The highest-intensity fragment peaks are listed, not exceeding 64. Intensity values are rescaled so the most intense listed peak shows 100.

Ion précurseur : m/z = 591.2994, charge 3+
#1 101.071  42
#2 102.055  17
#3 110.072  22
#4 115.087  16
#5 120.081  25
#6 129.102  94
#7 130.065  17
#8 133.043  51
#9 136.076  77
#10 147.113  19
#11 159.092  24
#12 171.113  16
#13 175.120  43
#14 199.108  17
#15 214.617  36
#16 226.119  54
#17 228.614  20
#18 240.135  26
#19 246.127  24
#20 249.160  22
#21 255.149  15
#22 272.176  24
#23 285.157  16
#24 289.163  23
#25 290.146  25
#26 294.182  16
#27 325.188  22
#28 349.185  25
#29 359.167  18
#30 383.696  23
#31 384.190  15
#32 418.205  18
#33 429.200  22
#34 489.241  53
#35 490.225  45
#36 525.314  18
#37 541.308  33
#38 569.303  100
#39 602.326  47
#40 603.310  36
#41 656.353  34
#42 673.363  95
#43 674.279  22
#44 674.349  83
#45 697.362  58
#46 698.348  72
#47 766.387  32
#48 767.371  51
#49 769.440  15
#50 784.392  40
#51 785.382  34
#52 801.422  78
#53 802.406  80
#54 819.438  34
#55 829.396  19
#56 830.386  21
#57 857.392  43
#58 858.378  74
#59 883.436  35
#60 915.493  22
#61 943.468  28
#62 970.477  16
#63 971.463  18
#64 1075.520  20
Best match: RDSPIQC(+57.02)IQ(+0.98)AIAENR [moderate] or RDSPIQC(+57.02)IQAIAEN(+0.98)R [very weak]
The doubt is over which residue is modified.
From protein: Lactotransferrin (LTF, P02788)
Taxon: Homo sapiens
What each peak is, assuming the first:
101.07 → immonium Q
102.06 → immonium E
133.04 → immonium C(cam)
175.12 → y1+
228.61 → b4++
285.16 → b5++
289.16 → y2+
349.19 → b6++
359.17 → b3+
418.21 → y3+
429.20 → b7++
489.24 → y4+
541.31 → a5+
569.30 → b5+
602.33 → y5+
673.36 → y6+
697.36 → b6+
784.39 → y7-H2O+
785.38 → y7-NH3+
802.41 → y7+
829.40 → a7+
857.39 → b7+
915.49 → y8+
970.48 → b8+
1075.52 → y9+

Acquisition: Species: Homo sapiens. Recorded for this sample: material: stimulated saliva; extract: LysC and trypsin digest; method: nano-LC C18 reversed phase, Q Exactive HF, top12 DDA HCD. Proteins were digested with trypsin. Fragmentation used: HCD.